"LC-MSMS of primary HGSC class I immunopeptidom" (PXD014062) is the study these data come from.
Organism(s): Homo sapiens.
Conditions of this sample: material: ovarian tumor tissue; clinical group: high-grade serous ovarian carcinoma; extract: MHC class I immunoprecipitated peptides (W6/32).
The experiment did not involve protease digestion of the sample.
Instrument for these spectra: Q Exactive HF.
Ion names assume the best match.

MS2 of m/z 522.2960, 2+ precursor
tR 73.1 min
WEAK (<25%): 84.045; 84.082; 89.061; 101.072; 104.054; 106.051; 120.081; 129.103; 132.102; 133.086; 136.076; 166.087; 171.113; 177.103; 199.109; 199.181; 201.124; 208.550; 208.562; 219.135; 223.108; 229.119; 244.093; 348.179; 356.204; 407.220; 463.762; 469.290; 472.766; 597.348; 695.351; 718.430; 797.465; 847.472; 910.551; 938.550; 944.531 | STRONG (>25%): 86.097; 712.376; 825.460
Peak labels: 106.051: y(1) | 219.135: y(2) | 356.204: b(3) | 469.290: b(4) | 597.348: b(5) | 712.376: b(6) | 825.460: b(7) | 938.550: b(8) | 201.124: y(2)-H2O | 695.351: b(6)-NH3 | 348.179: b(6)-NH3²⁺ | 797.465: a(7) | 910.551: a(8) | 229.119: int(DL) | 244.093: int(QD) | 84.045: imm. Q-NH3 | 86.097: imm. L/I | 101.072: imm. Q
Best candidate: RQALQDLLS (almost certain)
Modifications: none; Chemical formula: C44H78N14O15; Calculated mass: 1042.5771 Da; Mass error: +0.3 ppm; Intensity explained: 81%; Bond coverage: 6 of 8; Neutral mass: 1042.577 Da; Stretches of unproven order: R1-A3